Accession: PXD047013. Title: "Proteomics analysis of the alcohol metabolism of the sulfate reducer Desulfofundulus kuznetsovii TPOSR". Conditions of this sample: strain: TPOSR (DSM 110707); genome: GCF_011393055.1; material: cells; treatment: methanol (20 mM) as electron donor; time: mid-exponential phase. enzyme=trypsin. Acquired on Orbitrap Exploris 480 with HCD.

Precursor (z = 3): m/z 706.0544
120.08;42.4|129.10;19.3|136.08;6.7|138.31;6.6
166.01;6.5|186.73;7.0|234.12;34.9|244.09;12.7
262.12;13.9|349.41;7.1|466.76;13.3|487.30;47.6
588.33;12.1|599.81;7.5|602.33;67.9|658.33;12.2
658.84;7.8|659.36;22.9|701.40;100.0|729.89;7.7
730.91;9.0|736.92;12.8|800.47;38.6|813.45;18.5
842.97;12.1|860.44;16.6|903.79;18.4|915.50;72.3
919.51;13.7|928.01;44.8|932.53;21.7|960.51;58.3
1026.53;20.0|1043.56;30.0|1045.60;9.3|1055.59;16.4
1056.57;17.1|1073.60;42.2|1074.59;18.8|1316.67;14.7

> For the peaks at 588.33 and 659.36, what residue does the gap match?
Difference 71.03, in line with alanine (A) (residue mass 71.04).

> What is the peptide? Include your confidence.
NFGLRAPGFLQDVVDAQIR (high, 99%)

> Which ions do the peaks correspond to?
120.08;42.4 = imm(F)|129.10;19.3 = ?|136.08;6.7 = ?|138.31;6.6 = ?
166.01;6.5 = ?|186.73;7.0 = ?|234.12;34.9 = a2|244.09;12.7 = int QD
262.12;13.9 = b2|349.41;7.1 = ?|466.76;13.3 = ?|487.30;47.6 = y4
588.33;12.1 = b5|599.81;7.5 = ?|602.33;67.9 = y5|658.33;12.2 = int PGFLQD
658.84;7.8 = b12^2|659.36;22.9 = b6|701.40;100.0 = y6|729.89;7.7 = ?
730.91;9.0 = ?|736.92;12.8 = ?|800.47;38.6 = y7|813.45;18.5 = b8
842.97;12.1 = y15^2|860.44;16.6 = ?|903.79;18.4 = ?|915.50;72.3 = y8
919.51;13.7 = y17-17^2|928.01;44.8 = y17^2|932.53;21.7 = ?|960.51;58.3 = b9
1026.53;20.0 = y9-17|1043.56;30.0 = y9|1045.60;9.3 = a10|1055.59;16.4 = b10-18
1056.57;17.1 = b10-17|1073.60;42.2 = b10|1074.59;18.8 = ?|1316.67;14.7 = b12

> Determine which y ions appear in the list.
y4, y5, y6, y7, y8, y9, y15 and y17.

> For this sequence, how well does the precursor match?
m/z (calc) = 706.0481; error = +8.9 ppm.

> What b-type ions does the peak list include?
b2, b5, b6, b8, b9, b10 and b12.

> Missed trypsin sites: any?
1 (after R5).